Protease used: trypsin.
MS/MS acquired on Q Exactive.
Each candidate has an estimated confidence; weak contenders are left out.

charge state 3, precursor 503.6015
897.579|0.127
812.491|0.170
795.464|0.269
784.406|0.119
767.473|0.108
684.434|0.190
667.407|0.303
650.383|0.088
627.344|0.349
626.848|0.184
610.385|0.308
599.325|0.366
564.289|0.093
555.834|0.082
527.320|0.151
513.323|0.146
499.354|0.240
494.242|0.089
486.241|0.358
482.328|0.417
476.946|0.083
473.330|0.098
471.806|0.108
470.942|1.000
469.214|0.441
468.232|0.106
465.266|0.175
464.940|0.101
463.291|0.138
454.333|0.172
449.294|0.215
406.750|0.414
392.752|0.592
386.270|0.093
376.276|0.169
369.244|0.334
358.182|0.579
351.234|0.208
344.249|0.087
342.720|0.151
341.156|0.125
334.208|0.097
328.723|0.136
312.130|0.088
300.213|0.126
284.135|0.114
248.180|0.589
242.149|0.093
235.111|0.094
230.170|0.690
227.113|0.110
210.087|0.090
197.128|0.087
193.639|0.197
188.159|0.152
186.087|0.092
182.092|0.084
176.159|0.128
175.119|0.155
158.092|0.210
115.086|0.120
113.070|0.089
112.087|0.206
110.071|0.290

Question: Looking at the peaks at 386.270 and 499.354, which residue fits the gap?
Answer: The peaks are 113.084 apart, matching leucine or isoleucine (L/I) with residue mass 113.084.

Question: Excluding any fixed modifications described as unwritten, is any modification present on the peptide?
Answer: Modified: yes (a TMT 6/10/11-plex tag on the N-terminus and phosphorylation on S10).

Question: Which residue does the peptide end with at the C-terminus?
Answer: Arginine (R)

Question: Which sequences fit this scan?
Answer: (+229.16)-RLQGQLQGGS(+79.97)R - very high, 99%

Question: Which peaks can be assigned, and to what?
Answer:
112.087  Imm-R-NH3
158.092  y1-NH3
175.119  y1
186.087  int(QG)
193.639  b1 2+
230.170  tag ion
242.149  int(LQ)
334.208  b4-NH3 2+
342.720  b4 2+
358.182  y4-H3PO4
386.270  b1
406.750  b5 2+
463.291  b6 2+
470.942  p-H3PO4 3+
482.328  b2-NH3
486.241  y5-H3PO4
499.354  b2
527.320  b7 2+
555.834  b8 2+
599.325  y6-H3PO4
610.385  b3-NH3
667.407  b4-NH3
684.434  b4
784.406  y8-H3PO4
795.464  b5-NH3
812.491  b5

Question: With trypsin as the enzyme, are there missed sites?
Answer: 1 altogether: after R1.

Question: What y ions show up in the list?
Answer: y1.